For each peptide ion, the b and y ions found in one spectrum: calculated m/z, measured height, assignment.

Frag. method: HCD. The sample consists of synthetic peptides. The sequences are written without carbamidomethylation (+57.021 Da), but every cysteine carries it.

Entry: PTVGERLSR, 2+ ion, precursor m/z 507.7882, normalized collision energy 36
175.119 999 y1
199.108 755 b2
262.151 70 y2
266.172 221 y4(2+)
359.204 46 y6(2+)
375.235 244 y3
408.738 302 y7(2+)
420.732 46 b8(2+)
459.262 441 y8(2+)
484.240 58 b5
531.336 151 y4
640.341 151 b6
660.379 70 y5
717.400 244 y6
840.457 337 b8
917.516 209 y8

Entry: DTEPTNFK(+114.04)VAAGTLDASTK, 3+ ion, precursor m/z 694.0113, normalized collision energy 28
147.113 90 y1
217.082 240 b2
248.160 70 y2
335.193 100 y3
346.124 100 b3
406.230 140 y4
521.257 140 y5
634.341 240 y6
638.349 70 y12(2+)
711.883 60 y13(2+)
735.388 220 y7
792.410 849 y8
863.447 829 y9
867.955 999 y16(2+)
932.476 120 y17(2+)
934.484 649 y10
1033.552 350 y11
1047.474 130 b8
1146.543 70 b9
1275.690 70 y12

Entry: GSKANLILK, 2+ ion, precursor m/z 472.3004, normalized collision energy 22
145.061 80 b2
147.113 529 y1
260.197 490 y2
273.156 110 b3
342.706 50 b7(2+)
344.193 130 b4
373.281 80 y3
399.248 20 b8(2+)
400.274 999 y7(2+)
443.790 300 y8(2+)
458.236 40 b5
486.365 60 y4
571.320 170 b6
600.408 240 y5
671.445 939 y6
684.404 380 b7
797.488 360 b8
799.540 130 y7

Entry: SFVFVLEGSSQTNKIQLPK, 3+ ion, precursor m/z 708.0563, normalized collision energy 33
147.113 305 y1
235.108 999 b2
244.166 916 y2
334.176 500 b3
357.250 236 y3
481.245 166 b4
485.308 83 y4
535.322 83 y9(2+)
580.313 83 b5
598.392 111 y5
622.354 97 y11(2+)
650.865 402 y12(2+)
715.386 472 y13(2+)
771.928 819 y14(2+)
821.462 486 y15(2+)
894.996 500 y16(2+)
941.578 153 y8
944.531 278 y17(2+)
1069.636 69 y9
1156.668 83 y10
1282.631 69 b12
1300.722 222 y12
1429.765 194 y13

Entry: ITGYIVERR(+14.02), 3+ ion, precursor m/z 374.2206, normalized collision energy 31
173.121 110 y2(2+)
189.135 290 y1
215.139 40 b2
287.177 30 y4(2+)
343.719 80 y5(2+)
345.236 60 y2
425.251 110 y6(2+)
435.224 20 b4
453.761 609 y7(2+)
474.278 30 y3
504.285 999 y8(2+)
573.347 70 y4
686.431 40 y5

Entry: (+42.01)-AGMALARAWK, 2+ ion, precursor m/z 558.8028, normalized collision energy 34
147.113 320 y1
171.076 120 b2
302.117 659 b3
333.192 90 y2
372.729 50 y6(2+)
373.154 380 b4
404.229 60 y3
408.248 230 y7(2+)
473.768 160 y8(2+)
486.238 40 b5
502.279 280 y9(2+)
560.330 110 y4
631.367 500 y5
713.376 80 b7
744.452 609 y6
784.413 160 b8
815.489 999 y7
946.529 80 y8
970.493 120 b9
1003.551 130 y9

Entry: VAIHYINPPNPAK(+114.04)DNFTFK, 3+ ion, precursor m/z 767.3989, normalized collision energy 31
147.113 170 y1
171.113 70 b2
294.181 180 y2
395.229 120 y3
406.227 120 b7(2+)
421.256 250 b4
454.753 100 b8(2+)
542.297 60 y4
584.319 370 b5
591.301 480 y9(2+)
656.340 100 y5
696.849 60 y11(2+)
697.403 300 b6
745.375 360 y12(2+)
771.367 240 y6
811.446 999 b7
908.499 60 b8
1009.000 50 y16(2+)
1013.505 170 y7
1084.542 160 y8
1119.595 90 b10
1181.595 400 y9
1295.638 70 y10
1392.691 120 y11

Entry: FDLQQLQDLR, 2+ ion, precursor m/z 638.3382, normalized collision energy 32
175.119 240 y1
263.103 539 b2
288.203 719 y2
376.187 170 b3
403.230 270 y3
450.749 30 y7(2+)
504.245 100 b4
531.289 400 y4
632.304 30 b5
644.373 579 y5
772.431 999 y6
900.490 669 y7
1013.574 240 y8
1128.601 120 y9

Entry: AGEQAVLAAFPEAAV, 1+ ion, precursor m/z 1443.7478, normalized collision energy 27
258.108 40 b3
386.167 110 b4
457.204 150 b5
486.256 420 y5
556.273 360 b6
633.324 340 y6
669.357 360 b7
704.361 30 y7
740.394 619 b8
775.398 50 y8
811.431 999 b9
888.483 60 y9
958.499 589 b10
1184.595 20 b12
1255.632 40 b13
1326.669 30 b14

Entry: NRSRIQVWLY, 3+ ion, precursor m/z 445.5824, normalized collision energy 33
182.081 500 y1
295.165 30 y2
314.188 10 b5(2+)
378.217 150 b6(2+)
427.751 370 b7(2+)
520.791 999 b8(2+)
577.333 320 b9(2+)
755.427 10 b6
854.495 40 b7
1040.575 40 b8

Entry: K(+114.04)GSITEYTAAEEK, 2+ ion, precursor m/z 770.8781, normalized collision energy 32
147.113 190 y1
276.155 250 y2
300.167 300 b2
387.199 450 b3
405.198 160 y3
476.235 430 y4
500.283 190 b4
533.264 20 b9(2+)
547.272 320 y5
601.330 70 b5
648.320 330 y6
730.373 100 b6
811.383 390 y7
893.436 60 b7
940.426 360 y8
994.484 60 b8
1041.474 999 y9
1065.521 60 b9
1136.558 90 b10
1154.558 300 y10
1241.590 410 y11
1265.601 40 b11
1298.611 430 y12